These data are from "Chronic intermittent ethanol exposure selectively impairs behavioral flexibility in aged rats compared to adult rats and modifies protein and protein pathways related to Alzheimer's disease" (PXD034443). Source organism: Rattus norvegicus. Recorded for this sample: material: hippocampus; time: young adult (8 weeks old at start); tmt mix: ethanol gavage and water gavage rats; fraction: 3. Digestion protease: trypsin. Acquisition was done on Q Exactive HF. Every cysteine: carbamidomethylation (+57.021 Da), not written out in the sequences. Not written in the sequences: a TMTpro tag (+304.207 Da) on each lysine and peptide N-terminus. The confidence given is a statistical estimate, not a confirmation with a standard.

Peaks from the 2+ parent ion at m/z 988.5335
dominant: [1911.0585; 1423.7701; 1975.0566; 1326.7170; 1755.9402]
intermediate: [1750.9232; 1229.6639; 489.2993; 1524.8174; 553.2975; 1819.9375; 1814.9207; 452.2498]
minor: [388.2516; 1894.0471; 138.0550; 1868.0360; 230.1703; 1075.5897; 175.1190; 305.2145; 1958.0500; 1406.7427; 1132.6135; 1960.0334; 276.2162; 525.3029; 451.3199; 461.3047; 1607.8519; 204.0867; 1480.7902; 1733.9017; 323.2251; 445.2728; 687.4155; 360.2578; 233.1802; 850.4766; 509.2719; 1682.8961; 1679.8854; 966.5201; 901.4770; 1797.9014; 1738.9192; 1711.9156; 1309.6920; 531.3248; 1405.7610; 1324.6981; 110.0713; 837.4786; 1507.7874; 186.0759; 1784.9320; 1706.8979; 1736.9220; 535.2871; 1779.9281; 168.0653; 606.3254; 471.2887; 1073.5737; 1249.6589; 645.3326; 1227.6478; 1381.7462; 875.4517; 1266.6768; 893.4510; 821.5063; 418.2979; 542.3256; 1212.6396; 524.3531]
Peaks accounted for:
175.1190,y1
531.3248,y5
687.4155,y7
850.4766,y8
1075.5897,y10
1132.6135,y11
1229.6639,y12
1326.7170,y13
1423.7701,y14
1524.8174,y15
452.2498,b1
553.2975,b2
901.4770,b6
1212.6396,y12-NH3
606.3254,y12-H2O^2
1309.6920,y13-NH3
1405.7610,y14-H2O
1406.7427,y14-NH3
1507.7874,y15-NH3
489.2993,b2-CH4SO
535.2871,b2-H2O
837.4786,b6-CH4SO
1381.7462,b11-CH4SO
1784.9320,b15-NH3
525.3029,a2
305.2145,cleaved tag
Candidate peptides:
1. M(ox)TPPPGPQYGVGSVLR [confident, 99%]
Mods: oxidation on M1
Monoisotopic mass: 1975.0522 Da
Matched intensity: 41%
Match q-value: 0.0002
Protein match: Piccolo (presynaptic cytomatrix protein) (Pclo, F1M7V4)